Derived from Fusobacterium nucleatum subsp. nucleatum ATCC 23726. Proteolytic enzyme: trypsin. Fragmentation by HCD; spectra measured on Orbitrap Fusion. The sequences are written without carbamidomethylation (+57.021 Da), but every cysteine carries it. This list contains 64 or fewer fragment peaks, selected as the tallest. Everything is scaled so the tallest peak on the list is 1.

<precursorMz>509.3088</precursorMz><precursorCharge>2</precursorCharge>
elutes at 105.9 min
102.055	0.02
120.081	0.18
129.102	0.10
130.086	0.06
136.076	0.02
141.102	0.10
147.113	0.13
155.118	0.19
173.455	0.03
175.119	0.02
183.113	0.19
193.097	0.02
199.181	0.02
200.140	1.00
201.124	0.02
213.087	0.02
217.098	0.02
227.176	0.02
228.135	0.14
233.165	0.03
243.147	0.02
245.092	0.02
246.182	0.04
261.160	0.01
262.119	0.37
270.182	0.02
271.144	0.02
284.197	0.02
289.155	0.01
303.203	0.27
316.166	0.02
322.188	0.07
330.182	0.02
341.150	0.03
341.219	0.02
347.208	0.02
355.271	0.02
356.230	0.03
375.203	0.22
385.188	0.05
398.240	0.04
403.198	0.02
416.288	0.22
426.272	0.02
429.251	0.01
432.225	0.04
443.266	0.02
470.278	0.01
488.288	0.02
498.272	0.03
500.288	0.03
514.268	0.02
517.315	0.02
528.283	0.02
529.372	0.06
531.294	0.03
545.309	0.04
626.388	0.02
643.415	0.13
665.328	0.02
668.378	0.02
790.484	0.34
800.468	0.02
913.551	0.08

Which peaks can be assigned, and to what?
imm F 120.081
y1-H2O 129.102
y1-NH3 130.086
y1 147.113
internal-II-CO 199.181
a2 200.140
internal-II 227.176
b2 228.135
internal-IF-CO 233.165
y2 246.182
internal-IF 261.160
internal-FN 262.119
internal-IGV 270.182
internal-IIG 284.197
y3 303.203
internal-NII 341.219
a3 347.208
b3 375.203
internal-NIIG 398.240
y4 416.288
internal-IFNI 488.288
y5 529.372
y6-NH3 626.388
y6 643.415
y7 790.484

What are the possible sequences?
{"NIFNIIGVK": "almost certain, 99%"}

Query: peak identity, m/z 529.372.
Assignment for m/z 529.372: y5, i.e. the last 5 residues (IIGVK), charge 1+.